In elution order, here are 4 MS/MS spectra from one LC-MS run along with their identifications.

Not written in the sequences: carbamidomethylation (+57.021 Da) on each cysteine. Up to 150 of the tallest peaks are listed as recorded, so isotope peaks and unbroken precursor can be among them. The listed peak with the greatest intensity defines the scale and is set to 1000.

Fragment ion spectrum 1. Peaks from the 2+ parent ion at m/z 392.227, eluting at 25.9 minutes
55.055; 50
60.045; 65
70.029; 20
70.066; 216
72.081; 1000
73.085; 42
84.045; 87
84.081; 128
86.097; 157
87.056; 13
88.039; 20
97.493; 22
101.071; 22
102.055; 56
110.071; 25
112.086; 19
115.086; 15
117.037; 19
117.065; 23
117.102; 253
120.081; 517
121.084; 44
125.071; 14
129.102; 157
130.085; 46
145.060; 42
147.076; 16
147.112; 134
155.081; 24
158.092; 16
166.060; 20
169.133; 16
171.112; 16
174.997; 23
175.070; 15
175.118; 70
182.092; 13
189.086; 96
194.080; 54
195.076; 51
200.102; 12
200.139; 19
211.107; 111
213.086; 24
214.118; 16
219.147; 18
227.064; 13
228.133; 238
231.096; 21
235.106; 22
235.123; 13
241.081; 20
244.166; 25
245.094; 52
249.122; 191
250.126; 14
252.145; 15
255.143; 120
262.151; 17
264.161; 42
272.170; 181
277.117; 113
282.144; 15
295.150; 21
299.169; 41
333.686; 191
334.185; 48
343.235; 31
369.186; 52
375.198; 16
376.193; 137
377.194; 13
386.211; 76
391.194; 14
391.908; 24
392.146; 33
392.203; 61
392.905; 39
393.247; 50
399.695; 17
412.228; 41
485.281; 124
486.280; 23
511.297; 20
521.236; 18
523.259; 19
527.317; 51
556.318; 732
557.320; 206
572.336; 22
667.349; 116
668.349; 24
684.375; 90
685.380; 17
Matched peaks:
immonium V	72.08
y5	556.32
b2	228.13
immonium P	70.07
y5 iso1	557.32
y2	272.17
y4	485.28
y2-NH3	255.14
y6-NH3	667.35
b2-NH3	211.11
y6	684.38
immonium Q-NH3	84.05
y3	386.21
y1	175.12
y3-NH3	369.19
immonium V iso1	73.09
b3	299.17
y6-NH3 iso1	668.35
y4 iso1	486.28
immonium Q	101.07
immonium R-NH3	112.09
a2	200.14
y6 iso1	685.38
y1-NH3	158.09
internal VN	214.12
internal AV	171.11
b3-NH3	282.14
immonium N	87.06
internal QA	200.10
Putative peptide: VQAVNPR
Assignment confidence: 99%
Molecular formula: C33H58N12O10
Explained intensity: 51%
Precursor neutral mass: 782.439 Da

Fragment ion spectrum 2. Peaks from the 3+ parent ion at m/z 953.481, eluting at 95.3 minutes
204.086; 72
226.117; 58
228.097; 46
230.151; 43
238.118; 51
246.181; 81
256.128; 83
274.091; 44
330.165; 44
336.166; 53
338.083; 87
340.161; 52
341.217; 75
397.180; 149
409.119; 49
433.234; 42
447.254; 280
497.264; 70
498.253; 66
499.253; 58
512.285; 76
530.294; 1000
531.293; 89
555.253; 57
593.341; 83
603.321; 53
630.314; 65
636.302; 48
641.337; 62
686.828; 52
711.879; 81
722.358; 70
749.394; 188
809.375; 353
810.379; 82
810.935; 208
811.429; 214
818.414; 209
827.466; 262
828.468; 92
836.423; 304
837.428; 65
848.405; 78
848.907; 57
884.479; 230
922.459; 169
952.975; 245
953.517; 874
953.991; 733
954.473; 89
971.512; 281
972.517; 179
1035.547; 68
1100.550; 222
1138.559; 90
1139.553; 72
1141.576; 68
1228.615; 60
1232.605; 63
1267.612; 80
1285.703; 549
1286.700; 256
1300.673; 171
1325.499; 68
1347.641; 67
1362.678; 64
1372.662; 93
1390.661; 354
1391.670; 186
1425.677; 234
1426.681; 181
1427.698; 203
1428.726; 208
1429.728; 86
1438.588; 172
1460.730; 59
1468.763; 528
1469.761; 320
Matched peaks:
y5	530.29
y15	1468.76
b16	1390.66
y15 iso1	1469.76
b9	836.42
y10	971.51
y8	827.47
y9	884.48
y11	1100.55
b9-H2O	818.41
b8	749.39
b16 iso1	1391.67
y10 iso1	972.52
y13	1300.67
internal PGGGQ	397.18
b16-H2O	1372.66
y8 iso1	828.47
y25-H2O^2+	1138.56
y5 iso1	531.29
internal SAP	256.13
y5-H2O	512.29
b30-H2O^2+	1347.64
internal PASLE	498.25
b9 iso1	837.43
a16	1362.68
b14	1232.61
internal PAG	226.12
internal THP	336.17
b3	340.16
b16-H2O^2+	686.83
internal SAP-H2O	238.12
b7	636.30
internal SLE	330.17
y4	433.23
Putative peptide: TTHPAGALSPGGGQSAPASLESGPSLPGTQK
Assignment confidence: 90%
Molecular formula: C121H196N36O44
Explained intensity: 46%
Precursor neutral mass: 2857.421 Da

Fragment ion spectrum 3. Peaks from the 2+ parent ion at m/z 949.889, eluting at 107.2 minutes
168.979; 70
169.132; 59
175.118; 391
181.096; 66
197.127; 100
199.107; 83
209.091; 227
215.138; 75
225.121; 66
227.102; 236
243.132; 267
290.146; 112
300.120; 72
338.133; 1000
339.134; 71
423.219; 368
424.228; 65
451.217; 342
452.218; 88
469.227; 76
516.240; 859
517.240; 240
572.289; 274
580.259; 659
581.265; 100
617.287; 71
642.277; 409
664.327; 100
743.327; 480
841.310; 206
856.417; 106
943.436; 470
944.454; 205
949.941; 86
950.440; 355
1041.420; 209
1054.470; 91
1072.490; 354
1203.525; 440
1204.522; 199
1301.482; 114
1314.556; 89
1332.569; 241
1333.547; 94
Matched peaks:
b3-H2O	338.13
y4	516.24
b5-H2O	580.26
y7-H3PO4	743.33
y9-H3PO4	943.44
y11-H3PO4	1203.53
y6-H3PO4	642.28
y1	175.12
y10-H3PO4	1072.49
b4-H2O	451.22
internal EL	243.13
y12-H3PO4	1332.57
y4 iso1	517.24
b2	227.10
b2-H2O	209.09
y9	1041.42
y7	841.31
y11-H3PO4 iso1	1204.52
y2	290.15
y8-H3PO4	856.42
b5-H2O iso1	581.27
internal LT-H2O	197.13
b4-H2O iso1	452.22
a2	199.11
b4	469.23
internal LT	215.14
b3-H2O iso1	339.13
internal EL-H2O	225.12
Putative peptide: EPELEMESLTGS[Phospho]PEDR
Assignment confidence: 90%
Competing matches: EPELEMESLT[Phospho]GSPEDR 10%
Positional isomers that this scan does not fully resolve.
Molecular formula: C74H120N19O35PS
Explained intensity: 79%
Precursor neutral mass: 1897.763 Da

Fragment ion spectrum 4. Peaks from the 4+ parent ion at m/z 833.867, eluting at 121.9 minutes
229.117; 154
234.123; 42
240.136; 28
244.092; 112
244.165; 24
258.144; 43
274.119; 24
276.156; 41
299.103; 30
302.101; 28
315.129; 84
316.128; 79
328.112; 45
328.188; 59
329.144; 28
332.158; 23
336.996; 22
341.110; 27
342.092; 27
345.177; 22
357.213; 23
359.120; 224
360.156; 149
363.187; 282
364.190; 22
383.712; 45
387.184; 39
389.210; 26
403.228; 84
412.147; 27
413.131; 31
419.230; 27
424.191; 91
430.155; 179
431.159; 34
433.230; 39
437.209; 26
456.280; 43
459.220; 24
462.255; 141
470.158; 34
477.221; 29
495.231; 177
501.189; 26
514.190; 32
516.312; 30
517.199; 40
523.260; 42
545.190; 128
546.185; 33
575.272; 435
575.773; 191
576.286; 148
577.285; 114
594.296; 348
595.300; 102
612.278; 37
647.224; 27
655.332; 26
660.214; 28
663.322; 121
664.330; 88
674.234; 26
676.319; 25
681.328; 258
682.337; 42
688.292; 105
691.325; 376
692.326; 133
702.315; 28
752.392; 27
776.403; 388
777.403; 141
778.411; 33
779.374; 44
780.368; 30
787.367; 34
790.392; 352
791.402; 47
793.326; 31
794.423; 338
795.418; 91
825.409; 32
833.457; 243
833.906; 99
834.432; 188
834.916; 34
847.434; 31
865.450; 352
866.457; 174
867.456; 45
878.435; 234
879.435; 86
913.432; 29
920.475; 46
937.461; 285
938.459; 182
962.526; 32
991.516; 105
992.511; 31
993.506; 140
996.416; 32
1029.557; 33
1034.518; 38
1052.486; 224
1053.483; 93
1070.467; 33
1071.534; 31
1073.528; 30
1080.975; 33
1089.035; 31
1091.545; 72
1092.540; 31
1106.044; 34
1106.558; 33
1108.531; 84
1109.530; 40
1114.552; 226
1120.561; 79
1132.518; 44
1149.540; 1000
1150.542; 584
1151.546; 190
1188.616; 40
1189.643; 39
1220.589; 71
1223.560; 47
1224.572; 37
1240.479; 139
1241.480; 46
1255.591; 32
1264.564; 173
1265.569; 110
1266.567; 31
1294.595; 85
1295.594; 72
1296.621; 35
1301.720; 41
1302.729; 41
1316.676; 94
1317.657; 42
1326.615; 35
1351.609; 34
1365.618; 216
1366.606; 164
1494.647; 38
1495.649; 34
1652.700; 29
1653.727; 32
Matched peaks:
y10	1149.54
y10 iso1	1150.54
y10^2+	575.27
b9-H2O	776.40
y6	691.33
y7	790.39
b10	865.45
b7	594.30
b9	794.42
y8	937.46
y3	363.19
b8	681.33
y9	1052.49
internal QDD	359.12
y12	1365.62
y10^2+ iso1	575.77
y10 iso2	1151.55
y8 iso1	938.46
internal AQDD	430.16
b6	495.23
b10 iso1	866.46
y11	1264.56
internal PDF	360.16
b7-H2O	576.29
y4	462.26
b9-H2O iso1	777.40
b11	993.51
y6 iso1	692.33
b8-H2O	663.32
b7-H2O iso1	577.29
internal QD	244.09
y11 iso1	1265.57
internal PDFVND	688.29
b7 iso1	595.30
y9 iso1	1053.48
b5	424.19
b8-H2O iso1	664.33
b14	1294.60
b12	1108.53
internal AQD	315.13
internal WE	316.13
b14 iso1	1295.59
b13	1223.56
y7 iso1	791.40
b10 iso2	867.46
internal DPD	328.11
y10-NH3	1132.52
y2-H2O	258.14
b8 iso1	682.34
y2	276.16
b12 iso1	1109.53
b10^2+	433.23
y7-NH3^2+	387.18
y13	1494.65
b13 iso1	1224.57
b13^2+	612.28
b15	1351.61
internal AQDD iso1	431.16
y13 iso1	1495.65
b9-H2O iso2	778.41
internal DDWE	546.19
b10-H2O	847.43
y11 iso2	1266.57
b6-H2O	477.22
b18	1652.70
internal VND	329.14
b15^2+	676.32
internal PDFV	459.22
b8-H2O^2+	332.16
y3-H2O	345.18
y3 iso1	364.19
Putative peptide: ASAGHAVSIAQDDAGADDWETDPDFVNDVSEK
Assignment confidence: 99%
Molecular formula: C140H206N38O57
Explained intensity: 70%
Precursor neutral mass: 3331.439 Da

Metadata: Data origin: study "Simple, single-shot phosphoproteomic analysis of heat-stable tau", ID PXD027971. The study's record names Macaca mulatta and Rattus norvegicus. Experimental condition: material: dorsolateral prefrontal cortex; time: 15.5 years of age; age group: young; extract: heat-stable fraction, total lysate (unenriched). Proteins were cut into peptides with trypsin. MS used: Q Exactive.